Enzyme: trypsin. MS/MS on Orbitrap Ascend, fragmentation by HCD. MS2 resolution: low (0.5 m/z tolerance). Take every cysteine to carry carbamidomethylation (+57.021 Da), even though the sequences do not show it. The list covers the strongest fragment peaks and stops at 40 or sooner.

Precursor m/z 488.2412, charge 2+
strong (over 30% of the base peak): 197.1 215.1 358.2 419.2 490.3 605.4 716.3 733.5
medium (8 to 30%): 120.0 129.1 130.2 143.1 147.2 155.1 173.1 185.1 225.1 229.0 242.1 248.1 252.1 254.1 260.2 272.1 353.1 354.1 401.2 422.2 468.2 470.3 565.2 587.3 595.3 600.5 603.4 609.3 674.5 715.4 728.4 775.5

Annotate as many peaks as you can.
| m/z | ion |
|---|---|
| 185.1 | y1 |
| 272.1 | y2 |
| 419.2 | y3 |
| 490.3 | y4 |
| 605.4 | y5 |
| 733.5 | y6 |
| 401.2 | y3-H2O |
| 587.3 | y5-H2O |
| 716.3 | y6-NH3 |
| 225.1 | b2-H2O |
| 353.1 | b3-H2O |
| 468.2 | b4-H2O |
| 215.1 | a2 |
| 120.0 | Imm-F |

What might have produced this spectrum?
ELQDAFSR[Label:13C(6)15N(4)]
Conf.: 99%

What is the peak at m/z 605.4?
The ion y5 accounts for m/z 605.4: the last 5 residues (DAFSR), charge 1+.

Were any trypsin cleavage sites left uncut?
No missed sites.

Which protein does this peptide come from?
Probable rRNA-processing protein EBP2 (EBNA1BP2, Q99848), residues 22 to 29.